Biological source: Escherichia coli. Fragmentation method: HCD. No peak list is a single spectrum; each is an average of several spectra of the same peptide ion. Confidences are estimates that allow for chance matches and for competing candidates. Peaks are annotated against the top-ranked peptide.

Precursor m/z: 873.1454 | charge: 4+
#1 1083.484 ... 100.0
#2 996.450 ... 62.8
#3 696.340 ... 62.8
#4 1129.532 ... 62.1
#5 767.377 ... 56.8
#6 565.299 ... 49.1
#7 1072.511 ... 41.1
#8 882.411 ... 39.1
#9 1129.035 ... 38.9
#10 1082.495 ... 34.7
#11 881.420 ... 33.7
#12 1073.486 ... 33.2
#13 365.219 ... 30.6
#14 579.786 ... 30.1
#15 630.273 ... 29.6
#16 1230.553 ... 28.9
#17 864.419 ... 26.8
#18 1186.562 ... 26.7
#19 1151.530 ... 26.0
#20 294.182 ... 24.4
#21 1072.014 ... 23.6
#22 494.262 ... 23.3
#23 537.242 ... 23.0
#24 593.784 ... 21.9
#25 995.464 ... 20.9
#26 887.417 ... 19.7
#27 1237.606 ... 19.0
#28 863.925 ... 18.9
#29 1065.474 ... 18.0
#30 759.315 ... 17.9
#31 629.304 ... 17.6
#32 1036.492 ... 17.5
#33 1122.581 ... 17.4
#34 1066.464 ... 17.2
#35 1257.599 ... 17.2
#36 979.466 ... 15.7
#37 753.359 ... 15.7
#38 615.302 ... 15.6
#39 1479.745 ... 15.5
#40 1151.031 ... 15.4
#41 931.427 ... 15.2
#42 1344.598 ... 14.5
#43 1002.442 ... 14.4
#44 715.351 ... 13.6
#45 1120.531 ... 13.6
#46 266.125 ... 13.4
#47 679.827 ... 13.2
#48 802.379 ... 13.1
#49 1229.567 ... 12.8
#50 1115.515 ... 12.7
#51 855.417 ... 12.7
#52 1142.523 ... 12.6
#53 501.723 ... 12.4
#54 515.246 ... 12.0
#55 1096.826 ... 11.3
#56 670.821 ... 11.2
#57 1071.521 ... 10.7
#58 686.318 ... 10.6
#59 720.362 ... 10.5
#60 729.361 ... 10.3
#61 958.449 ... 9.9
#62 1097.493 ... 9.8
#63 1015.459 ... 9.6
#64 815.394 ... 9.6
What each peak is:
294.18 y2 +FK
365.22 y3 +A
494.26 y4 +E
565.30 y5 +A
696.34 y6 +M
767.38 y7 +A
881.42 y8 +N
995.46 y9 +N
1082.50 y10 +S
1229.57 y11 +F
1065.47 y10-NH3
1066.46 y10-NH3 13C
Possible sequences:
1. DEADEKDAIAT[HexNAc]VNKQEDANFSNNAMAEAFK (confidence 65%)
2. DEADEKDAIATVN[HexNAc]KQEDANFSNNAMAEAFK (confidence 15%)
3. DEADEKDAIATVNKQEDAN[HexNAc]FSNNAMAEAFK (confidence 10%)
Taxon: Escherichia coli